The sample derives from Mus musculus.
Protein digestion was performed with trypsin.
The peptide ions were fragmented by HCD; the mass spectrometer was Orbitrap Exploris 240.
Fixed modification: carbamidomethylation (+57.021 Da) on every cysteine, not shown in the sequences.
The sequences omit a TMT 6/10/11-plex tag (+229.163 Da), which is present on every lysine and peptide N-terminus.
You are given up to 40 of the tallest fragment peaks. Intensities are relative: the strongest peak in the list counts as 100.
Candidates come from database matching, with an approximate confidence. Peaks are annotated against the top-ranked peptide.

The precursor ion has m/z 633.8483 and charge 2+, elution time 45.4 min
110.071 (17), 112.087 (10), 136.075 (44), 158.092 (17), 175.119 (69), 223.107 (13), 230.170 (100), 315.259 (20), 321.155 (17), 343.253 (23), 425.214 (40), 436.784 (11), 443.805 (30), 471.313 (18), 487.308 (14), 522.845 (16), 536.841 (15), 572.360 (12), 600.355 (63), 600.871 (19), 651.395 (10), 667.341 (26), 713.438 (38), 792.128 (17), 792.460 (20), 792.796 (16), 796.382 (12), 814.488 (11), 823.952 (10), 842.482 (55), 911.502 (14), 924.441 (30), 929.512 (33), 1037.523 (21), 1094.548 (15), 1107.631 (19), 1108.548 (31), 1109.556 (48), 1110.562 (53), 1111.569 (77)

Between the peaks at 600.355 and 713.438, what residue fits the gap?
A difference of 113.083 is observed; it matches leucine or isoleucine (L/I), residue mass 113.084.

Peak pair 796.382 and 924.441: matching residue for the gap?
The residue mass of glutamine (Q) is 128.059, which matches the gap of 128.059.

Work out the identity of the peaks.
mz,ion
112.087,imm R-NH3
136.075,imm Y
158.092,y1-NH3
175.119,y1
230.170,cleaved tag
315.259,a1
321.155,y2-NH3
343.253,b1
425.214,y3
471.313,b2
572.360,a3
600.355,b3
667.341,y5
713.438,b4
796.382,y6
814.488,a5
842.482,b5
911.502,b6-H2O
924.441,y7
929.512,b6

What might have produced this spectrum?
#1 LQELESYR (0.99)

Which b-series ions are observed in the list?
b1, b2, b3, b4, b5 and b6.